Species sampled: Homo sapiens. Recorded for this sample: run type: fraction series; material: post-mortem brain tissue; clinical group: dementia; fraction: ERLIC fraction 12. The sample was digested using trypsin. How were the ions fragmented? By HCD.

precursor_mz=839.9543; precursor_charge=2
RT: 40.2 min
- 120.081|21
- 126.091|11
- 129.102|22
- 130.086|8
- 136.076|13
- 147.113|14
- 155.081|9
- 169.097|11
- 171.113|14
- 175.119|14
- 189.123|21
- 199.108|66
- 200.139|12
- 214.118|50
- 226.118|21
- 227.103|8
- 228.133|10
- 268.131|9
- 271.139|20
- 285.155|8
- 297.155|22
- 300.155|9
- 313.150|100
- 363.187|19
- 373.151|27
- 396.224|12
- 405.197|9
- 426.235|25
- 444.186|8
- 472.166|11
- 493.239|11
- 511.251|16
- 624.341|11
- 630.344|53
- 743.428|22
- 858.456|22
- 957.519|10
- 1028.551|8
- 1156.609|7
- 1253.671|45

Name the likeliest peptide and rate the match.
[Acetyl]-GVNLPGAAVDLPAVSEK
Confidence: 99%
Competing matches: none found

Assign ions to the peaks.
ion	m/z
y1	147.113
y3	363.187
y6	630.344
y7	743.428
y8	858.456
y9	957.519
y10	1028.551
y12	1156.609
y13	1253.671
b2	199.108
b3	313.150
b4	426.235
y1-H2O	129.102
y1-NH3	130.086
a2	171.113
a3	285.155
int. PG	155.081
int. PA	169.097
int. NL-CO	200.139
int. VN	214.118
int. PGA	226.118
int. NL	228.133
int. PGAA	297.155
int. PGAAV	396.224
int. PGAAVD	511.251

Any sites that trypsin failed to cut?
The peptide contains none.

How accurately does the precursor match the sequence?
That is an error of +0.2 ppm, since the calculated m/z is 839.9542.

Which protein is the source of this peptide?
Pyruvate kinase PKM (PKM, P14618), residues 208 to 224.